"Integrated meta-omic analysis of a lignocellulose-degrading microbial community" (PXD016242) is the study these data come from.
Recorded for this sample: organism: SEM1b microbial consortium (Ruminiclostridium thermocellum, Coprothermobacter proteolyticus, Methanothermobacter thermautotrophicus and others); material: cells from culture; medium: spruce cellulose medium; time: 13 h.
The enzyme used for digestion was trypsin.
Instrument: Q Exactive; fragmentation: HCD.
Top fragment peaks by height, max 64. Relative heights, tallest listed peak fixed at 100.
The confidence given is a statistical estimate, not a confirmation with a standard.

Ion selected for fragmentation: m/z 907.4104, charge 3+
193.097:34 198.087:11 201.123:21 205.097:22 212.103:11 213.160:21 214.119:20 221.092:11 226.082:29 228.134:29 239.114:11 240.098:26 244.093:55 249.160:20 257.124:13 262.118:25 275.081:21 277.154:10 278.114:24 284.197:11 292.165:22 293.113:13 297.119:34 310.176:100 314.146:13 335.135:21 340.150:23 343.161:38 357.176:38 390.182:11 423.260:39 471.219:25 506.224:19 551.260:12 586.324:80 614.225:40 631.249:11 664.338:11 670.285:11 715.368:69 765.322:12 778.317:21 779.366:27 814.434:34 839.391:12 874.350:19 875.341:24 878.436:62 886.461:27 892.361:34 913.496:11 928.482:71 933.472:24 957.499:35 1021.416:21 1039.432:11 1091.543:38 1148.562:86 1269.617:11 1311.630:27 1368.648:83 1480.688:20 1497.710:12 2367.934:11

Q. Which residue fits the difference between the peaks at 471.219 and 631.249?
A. Gap 160.030: cysteine (C) with carbamidomethylation, residue mass 160.031.

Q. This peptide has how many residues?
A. Residues: 23.

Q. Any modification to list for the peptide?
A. Yes, this peptide carries carbamidomethylation on C5.

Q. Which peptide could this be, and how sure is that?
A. QDLNC[Carbamidomethyl]FGGFGQQGYGYNVEYLYK
Est. probability: 99%

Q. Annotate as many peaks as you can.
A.
- int GY-CO, 193.097
- int FG, 205.097
- int NV, 214.119
- int GY, 221.092
- b2-H2O, 226.082
- int LN, 228.134
- b2, 244.093
- int YL-CO, 249.160
- int QQ, 257.124
- int FGG, 262.118
- int NC[Carbamidomethyl], 275.081
- int YL, 277.154
- int YN, 278.114
- y2-H2O, 292.165
- int EY, 293.113
- y2, 310.176
- int GQQ, 314.146
- int GYN, 335.135
- b3-NH3, 340.150
- int DLN, 343.161
- b3, 357.176
- y3, 423.260
- b4, 471.219
- int YNVE, 506.224
- y4, 586.324
- b5-NH3, 614.225
- b5, 631.249
- y5, 715.368
- b6, 778.317
- y6, 814.434
- b8-H2O, 874.350
- b8-NH3, 875.341
- b8, 892.361
- y7, 928.482
- b9-H2O, 1021.416
- b9, 1039.432
- y8, 1091.543
- y9, 1148.562
- y10, 1311.630
- y11, 1368.648

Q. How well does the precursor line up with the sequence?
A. Theoretical m/z 907.4077; mass error +3.0 ppm.

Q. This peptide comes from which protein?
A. Redox-sensing transcriptional repressor Rex (rex, A3DGE0, Acetivibrio thermocellus), residues 51 to 73.

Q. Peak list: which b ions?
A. b2, b3, b4, b5, b6, b8 and b9.

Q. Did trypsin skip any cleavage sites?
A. The peptide contains none.